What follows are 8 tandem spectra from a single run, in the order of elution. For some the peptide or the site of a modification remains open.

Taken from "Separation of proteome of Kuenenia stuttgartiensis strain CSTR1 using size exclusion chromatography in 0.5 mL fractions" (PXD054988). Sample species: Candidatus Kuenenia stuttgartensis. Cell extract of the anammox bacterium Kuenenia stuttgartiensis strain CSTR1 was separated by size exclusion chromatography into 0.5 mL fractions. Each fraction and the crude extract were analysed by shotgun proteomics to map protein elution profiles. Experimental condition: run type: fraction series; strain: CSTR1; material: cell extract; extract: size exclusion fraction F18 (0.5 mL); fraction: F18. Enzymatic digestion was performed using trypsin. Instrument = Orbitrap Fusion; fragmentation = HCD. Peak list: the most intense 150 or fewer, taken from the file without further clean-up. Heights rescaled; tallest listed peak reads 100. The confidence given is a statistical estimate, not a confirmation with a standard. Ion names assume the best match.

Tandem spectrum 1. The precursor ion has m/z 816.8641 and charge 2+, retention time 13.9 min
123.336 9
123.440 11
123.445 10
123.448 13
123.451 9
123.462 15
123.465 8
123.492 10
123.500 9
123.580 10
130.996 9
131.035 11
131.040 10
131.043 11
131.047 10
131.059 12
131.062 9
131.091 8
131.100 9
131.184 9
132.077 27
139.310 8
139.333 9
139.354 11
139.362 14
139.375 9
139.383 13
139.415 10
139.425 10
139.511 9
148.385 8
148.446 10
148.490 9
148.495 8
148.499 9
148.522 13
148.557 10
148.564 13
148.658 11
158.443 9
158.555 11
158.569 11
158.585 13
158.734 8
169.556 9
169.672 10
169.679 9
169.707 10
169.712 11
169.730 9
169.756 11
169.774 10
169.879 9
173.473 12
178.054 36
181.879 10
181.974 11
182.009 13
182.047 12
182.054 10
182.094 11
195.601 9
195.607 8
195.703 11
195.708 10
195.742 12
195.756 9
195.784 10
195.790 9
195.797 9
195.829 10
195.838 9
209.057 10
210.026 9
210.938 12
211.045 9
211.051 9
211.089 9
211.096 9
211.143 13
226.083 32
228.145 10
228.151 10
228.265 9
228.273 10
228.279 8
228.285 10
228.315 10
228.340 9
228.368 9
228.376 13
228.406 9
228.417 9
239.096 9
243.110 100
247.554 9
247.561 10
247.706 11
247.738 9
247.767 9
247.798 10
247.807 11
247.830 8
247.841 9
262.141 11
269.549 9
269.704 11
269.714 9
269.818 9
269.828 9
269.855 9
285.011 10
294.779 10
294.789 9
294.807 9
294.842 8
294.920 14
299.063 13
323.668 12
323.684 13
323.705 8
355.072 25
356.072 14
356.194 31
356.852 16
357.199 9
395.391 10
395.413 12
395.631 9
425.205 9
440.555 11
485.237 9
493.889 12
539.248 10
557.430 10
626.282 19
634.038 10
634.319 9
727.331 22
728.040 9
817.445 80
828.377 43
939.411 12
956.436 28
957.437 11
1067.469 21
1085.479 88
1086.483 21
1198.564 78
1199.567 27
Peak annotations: nothing assigned
First choice: not identified

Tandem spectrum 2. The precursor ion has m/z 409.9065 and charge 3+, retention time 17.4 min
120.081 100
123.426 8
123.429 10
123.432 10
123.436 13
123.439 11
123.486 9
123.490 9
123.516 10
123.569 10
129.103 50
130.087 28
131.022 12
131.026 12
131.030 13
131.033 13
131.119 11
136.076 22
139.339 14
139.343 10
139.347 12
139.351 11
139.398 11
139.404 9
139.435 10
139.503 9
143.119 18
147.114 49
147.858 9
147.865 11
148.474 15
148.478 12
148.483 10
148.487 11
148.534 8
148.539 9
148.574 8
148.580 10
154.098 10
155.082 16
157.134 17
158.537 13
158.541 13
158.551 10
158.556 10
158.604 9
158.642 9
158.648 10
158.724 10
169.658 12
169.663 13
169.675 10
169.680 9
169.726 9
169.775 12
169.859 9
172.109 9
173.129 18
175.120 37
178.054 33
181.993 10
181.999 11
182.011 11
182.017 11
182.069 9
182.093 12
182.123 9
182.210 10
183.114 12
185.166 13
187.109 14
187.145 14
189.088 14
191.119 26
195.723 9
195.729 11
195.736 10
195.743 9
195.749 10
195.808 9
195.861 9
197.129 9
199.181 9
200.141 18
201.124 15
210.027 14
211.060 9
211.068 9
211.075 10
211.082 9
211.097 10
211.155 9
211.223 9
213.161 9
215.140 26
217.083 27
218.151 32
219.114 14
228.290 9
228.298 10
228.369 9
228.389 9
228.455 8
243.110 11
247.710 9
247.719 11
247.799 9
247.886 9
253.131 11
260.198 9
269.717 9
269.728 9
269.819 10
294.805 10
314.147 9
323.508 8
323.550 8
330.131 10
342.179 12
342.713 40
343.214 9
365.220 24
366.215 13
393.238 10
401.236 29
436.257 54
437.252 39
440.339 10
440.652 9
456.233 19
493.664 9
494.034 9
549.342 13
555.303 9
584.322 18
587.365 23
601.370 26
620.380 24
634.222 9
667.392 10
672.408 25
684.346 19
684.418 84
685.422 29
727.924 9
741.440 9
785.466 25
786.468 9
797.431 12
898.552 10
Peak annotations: 175.12 is y1, 587.37 is y5, 684.42 is y6, 342.71 is y6++, 785.47 is y7, 393.24 is y7++, 898.55 is y8, 201.12 is b2, 200.14 is y3-NH3++, 667.39 is y6-NH3, 183.11 is b2-H2O, 173.13 is a2, 343.21 is y6++ 13C, 685.42 is y6 13C, 786.47 is y7 13C
First choice: LSEITPGNLKR
Match probability: 0.90
Competing matches: -
Bond coverage: 6 of 10

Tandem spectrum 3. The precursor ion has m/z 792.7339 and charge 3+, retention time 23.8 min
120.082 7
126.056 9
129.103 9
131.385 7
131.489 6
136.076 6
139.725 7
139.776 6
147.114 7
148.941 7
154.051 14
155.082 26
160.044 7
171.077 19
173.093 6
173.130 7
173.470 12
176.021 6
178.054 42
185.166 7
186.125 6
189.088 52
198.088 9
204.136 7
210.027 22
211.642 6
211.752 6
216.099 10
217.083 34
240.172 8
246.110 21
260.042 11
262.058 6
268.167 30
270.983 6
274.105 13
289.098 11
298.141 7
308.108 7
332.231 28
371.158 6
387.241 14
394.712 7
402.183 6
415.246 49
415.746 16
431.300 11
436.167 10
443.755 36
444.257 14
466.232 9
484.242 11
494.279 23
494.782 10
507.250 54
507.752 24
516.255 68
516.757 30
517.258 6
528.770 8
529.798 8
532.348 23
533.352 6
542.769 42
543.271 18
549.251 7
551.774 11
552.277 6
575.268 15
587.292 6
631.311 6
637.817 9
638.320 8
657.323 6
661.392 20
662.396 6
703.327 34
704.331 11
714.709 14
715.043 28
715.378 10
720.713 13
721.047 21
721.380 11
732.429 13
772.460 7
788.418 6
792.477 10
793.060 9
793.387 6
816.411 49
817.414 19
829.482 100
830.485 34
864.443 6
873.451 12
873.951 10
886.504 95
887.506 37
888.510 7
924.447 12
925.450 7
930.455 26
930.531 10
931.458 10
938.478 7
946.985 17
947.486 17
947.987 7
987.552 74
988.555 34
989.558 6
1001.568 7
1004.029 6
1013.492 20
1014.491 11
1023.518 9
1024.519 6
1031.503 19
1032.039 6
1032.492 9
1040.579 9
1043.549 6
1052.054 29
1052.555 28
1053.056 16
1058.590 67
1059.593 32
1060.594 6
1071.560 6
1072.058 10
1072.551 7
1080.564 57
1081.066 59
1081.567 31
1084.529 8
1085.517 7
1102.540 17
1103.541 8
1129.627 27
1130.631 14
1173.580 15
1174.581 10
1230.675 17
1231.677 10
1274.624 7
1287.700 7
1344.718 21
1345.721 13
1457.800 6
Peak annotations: nothing assigned
First choice: none found

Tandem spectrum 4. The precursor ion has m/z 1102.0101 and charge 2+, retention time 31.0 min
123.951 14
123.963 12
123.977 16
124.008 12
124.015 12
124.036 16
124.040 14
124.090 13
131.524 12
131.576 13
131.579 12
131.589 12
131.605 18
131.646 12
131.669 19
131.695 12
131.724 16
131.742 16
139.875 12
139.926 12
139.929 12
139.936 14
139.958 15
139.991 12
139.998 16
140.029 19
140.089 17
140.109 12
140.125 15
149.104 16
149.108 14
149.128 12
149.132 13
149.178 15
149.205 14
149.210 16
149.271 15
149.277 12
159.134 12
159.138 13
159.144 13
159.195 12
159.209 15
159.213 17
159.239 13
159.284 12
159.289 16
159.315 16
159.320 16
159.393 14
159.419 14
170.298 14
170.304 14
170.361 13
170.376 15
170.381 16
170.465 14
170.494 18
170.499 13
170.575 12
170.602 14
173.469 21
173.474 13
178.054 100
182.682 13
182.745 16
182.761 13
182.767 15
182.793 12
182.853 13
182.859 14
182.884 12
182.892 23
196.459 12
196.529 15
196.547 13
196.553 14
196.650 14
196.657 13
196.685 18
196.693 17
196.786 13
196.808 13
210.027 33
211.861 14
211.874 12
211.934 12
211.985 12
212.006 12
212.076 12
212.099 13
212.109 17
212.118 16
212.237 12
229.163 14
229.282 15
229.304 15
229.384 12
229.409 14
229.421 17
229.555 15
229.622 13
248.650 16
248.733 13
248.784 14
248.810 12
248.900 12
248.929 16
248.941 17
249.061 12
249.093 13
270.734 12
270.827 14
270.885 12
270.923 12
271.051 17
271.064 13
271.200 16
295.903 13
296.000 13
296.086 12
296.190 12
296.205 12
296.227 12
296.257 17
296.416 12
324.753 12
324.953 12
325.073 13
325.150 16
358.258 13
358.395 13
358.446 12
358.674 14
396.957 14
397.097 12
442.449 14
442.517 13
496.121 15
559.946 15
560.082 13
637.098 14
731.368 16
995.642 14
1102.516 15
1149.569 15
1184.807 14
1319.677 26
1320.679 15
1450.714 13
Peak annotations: 1149.57 is y10, 1319.68 is y12, 1450.71 is y13, 1320.68 is y12 13C
First choice: SGC[Carbamidomethyl]FGMLMGIESTNETVLEK
Match probability: 0.60
Competing matches: -

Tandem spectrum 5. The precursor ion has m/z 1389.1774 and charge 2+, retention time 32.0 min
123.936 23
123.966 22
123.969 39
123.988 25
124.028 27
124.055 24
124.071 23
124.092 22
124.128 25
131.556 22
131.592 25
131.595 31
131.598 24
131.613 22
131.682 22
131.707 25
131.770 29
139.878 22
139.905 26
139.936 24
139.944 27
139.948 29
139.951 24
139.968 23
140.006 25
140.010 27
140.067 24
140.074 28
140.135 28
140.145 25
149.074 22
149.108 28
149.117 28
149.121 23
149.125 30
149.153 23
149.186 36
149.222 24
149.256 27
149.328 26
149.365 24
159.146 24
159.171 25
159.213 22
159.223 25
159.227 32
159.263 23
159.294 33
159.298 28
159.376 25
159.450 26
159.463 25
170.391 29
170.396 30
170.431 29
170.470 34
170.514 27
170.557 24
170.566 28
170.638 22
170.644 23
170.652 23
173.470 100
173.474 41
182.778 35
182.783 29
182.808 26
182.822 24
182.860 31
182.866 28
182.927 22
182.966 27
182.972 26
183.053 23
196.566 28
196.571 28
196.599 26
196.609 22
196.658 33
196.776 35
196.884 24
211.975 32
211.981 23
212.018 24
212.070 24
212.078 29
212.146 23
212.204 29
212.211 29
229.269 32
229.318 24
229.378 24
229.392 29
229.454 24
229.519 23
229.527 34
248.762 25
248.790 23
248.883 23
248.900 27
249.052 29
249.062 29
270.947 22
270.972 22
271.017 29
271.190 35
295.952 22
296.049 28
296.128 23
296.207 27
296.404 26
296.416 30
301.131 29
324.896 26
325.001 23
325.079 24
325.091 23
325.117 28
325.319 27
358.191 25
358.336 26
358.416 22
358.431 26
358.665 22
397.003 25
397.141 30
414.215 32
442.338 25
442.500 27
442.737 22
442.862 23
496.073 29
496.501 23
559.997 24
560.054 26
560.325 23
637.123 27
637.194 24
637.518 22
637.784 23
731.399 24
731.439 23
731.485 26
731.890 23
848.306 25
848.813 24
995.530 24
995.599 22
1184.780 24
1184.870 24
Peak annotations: nothing assigned
First choice: no confident match

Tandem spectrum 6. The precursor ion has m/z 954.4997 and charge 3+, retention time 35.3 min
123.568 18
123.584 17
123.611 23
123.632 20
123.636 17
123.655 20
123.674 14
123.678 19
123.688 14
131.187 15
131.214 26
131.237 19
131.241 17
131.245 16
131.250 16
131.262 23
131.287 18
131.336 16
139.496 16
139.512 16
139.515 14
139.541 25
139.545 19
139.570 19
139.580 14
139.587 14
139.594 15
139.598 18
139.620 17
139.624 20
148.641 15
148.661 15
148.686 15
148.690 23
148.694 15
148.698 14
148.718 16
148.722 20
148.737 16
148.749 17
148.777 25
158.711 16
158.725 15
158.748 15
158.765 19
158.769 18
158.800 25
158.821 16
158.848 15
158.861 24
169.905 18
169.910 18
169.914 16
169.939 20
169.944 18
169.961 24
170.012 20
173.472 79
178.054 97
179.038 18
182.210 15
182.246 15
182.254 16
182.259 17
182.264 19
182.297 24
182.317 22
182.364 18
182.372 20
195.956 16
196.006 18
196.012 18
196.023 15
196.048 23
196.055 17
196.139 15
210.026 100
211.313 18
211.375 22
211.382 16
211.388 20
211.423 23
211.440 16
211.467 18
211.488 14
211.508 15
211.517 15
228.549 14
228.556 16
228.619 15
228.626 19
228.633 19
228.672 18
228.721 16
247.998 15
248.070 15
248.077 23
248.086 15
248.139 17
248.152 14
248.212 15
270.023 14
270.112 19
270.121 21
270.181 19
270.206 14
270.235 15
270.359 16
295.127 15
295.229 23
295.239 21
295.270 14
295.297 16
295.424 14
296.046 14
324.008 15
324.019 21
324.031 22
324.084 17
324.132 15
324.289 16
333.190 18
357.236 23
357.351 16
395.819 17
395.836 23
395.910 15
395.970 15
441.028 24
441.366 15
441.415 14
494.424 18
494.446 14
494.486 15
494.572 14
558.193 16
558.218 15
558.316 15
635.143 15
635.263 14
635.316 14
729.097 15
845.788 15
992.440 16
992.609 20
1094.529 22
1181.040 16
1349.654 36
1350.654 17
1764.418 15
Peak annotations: 333.19 is y3, 1094.53 is y10, 1349.65 is y13, 992.61 is b10, 1350.65 is y13 13C
First choice: SLNPLLAAVIVYGSNPSASTQNMTVTGR
Match probability: 0.40
Competing matches: -

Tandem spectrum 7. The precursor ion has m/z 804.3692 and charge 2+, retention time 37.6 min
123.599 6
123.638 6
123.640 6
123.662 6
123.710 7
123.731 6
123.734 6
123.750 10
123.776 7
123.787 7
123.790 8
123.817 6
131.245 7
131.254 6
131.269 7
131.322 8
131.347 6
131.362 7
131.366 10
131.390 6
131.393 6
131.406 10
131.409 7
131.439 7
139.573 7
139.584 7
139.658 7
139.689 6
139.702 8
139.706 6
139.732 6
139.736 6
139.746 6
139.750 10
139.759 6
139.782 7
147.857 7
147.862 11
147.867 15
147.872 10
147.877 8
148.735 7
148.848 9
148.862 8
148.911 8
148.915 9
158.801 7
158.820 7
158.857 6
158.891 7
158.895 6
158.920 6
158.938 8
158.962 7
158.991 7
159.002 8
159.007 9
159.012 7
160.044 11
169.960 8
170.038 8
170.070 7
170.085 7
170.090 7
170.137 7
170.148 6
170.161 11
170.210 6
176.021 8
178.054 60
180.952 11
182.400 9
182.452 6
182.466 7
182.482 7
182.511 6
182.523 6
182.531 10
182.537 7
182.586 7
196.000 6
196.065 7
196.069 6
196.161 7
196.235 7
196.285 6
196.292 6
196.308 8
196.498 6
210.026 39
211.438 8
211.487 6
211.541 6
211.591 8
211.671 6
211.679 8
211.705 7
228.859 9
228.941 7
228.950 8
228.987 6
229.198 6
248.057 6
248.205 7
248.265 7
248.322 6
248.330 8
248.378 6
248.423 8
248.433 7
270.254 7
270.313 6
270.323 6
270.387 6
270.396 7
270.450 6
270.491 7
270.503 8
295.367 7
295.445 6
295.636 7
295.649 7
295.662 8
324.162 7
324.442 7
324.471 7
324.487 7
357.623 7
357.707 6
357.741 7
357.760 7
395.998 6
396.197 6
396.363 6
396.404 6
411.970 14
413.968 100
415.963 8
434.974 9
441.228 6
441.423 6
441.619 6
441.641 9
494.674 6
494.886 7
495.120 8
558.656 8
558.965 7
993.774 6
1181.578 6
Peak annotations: nothing assigned
First choice: none found

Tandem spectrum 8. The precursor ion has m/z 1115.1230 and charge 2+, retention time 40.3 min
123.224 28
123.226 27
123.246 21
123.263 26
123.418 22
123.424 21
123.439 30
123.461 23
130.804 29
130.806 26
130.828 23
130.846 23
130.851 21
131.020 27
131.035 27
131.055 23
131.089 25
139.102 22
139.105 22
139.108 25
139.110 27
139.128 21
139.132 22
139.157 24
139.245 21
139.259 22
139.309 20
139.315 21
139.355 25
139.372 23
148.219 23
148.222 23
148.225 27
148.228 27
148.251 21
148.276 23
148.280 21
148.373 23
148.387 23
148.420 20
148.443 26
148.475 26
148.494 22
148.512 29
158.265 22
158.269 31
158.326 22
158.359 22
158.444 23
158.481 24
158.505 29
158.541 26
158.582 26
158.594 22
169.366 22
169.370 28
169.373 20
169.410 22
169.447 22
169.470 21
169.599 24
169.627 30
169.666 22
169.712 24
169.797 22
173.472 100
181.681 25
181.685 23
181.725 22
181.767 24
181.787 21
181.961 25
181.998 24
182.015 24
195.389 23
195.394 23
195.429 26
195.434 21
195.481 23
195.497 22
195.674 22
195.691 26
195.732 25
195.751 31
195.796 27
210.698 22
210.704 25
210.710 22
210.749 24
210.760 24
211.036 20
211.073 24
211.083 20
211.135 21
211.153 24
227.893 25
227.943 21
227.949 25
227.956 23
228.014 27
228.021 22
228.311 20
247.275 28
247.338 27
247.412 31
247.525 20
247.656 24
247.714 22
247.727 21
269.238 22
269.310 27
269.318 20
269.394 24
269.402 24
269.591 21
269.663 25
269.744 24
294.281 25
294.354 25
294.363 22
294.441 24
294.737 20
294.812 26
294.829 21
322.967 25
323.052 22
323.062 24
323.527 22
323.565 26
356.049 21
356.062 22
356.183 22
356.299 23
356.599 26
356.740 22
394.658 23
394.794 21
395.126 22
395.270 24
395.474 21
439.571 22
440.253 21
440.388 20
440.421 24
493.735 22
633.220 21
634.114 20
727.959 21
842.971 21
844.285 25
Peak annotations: nothing assigned
First choice: not identified